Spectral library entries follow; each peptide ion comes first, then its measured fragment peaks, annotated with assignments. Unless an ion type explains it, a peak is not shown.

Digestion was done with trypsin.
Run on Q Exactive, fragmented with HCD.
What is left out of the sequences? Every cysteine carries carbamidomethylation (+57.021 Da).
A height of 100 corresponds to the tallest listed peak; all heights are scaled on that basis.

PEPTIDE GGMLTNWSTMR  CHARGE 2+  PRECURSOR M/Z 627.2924
104.053 84 imm(M)
175.118 38 y1
215.138 15 int LT
246.089 51 b3
407.204 11 y3
494.236 40 y4
680.315 37 y5
794.351 58 y6
895.403 100 y7
1008.485 26 y8
Estimated probability: 99%

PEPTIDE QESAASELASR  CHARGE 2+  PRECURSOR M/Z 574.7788
84.045 5 imm(E-H2O)
86.096 7 imm(L/I)
101.071 9 a1
159.075 5 int SA
175.118 7 y1
230.112 13 a2
240.096 11 b2-H2O
241.079 7 b2-NH3
258.106 12 b2
262.149 4 y2
327.129 4 b3-H2O
328.112 11 b3-NH3
333.186 9 y3
345.137 3 b3
398.165 3 b4-H2O
399.149 19 b4-NH3
446.270 14 y4
470.182 5 b5-NH3
565.772 100 precursor-H2O++
662.343 43 y6
733.379 33 y7
804.421 12 y8
891.448 39 y9
Estimated probability: 99%

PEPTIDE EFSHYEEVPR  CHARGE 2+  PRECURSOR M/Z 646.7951
110.071 28 imm(H)
175.118 28 y1
249.122 19 a2
255.144 11 y2-NH3
272.171 24 y2
371.238 15 y3
465.227 43 y7++
483.197 14 b4-H2O
500.282 16 y4
508.741 34 y8++
629.319 49 y5
637.789 100 precursor-H2O++
792.384 62 y6
929.446 11 y7
1016.474 14 y8
Estimated probability: 99%